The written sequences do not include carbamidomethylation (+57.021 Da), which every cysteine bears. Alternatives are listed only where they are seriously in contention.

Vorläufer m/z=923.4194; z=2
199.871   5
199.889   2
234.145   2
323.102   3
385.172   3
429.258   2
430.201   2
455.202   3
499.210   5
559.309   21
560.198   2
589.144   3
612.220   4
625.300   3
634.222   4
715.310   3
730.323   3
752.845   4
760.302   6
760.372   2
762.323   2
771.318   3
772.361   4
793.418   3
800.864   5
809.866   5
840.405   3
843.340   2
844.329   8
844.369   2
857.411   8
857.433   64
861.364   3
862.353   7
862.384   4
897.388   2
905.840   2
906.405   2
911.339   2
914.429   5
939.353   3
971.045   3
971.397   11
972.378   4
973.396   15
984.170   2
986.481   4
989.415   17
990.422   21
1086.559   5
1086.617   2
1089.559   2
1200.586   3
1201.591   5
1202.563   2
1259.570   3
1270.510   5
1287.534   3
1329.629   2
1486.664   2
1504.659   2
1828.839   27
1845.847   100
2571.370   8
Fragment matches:
234.145  y2
559.309  y5
760.372  y7
857.433  y8
1086.559  y10
1200.586  y11
1329.629  y12
809.866  y15^2
430.201  b4
760.302  b7
861.364  b8
989.415  b9
1287.534  b12
840.405  y8-17
1486.664  y14-17
800.864  y15-18^2
857.411  y16-18^2
499.210  b5-18
843.340  b8-18
844.329  b8-17
971.397  b9-18
972.378  b9-17
1270.510  b12-17
914.429  prec-18^2
1845.847  prec
990.422  b9 iso1
Top candidate: NLDSSENTQPSNPDLSK - very strong
PTMs: none
Theoretical neutral mass: 1844.8388 Da
Precursor mass error: -7.9 ppm
Cleavages seen: 10 of 16
Protein: Ankyrin repeat domain 48 (Ankrd48, D3Z4K0)
Position in protein: 911-927
Neutral mass: 1844.824 Da

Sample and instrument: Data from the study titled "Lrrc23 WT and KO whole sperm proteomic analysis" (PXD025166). The sample analysed here came from Mus musculus. Sample conditions: material: sperm; genotype: wild type; extract: urea lysate, trypsin digest. The protein sample was treated with trypsin for digestion. Which instrument? timsTOF Pro.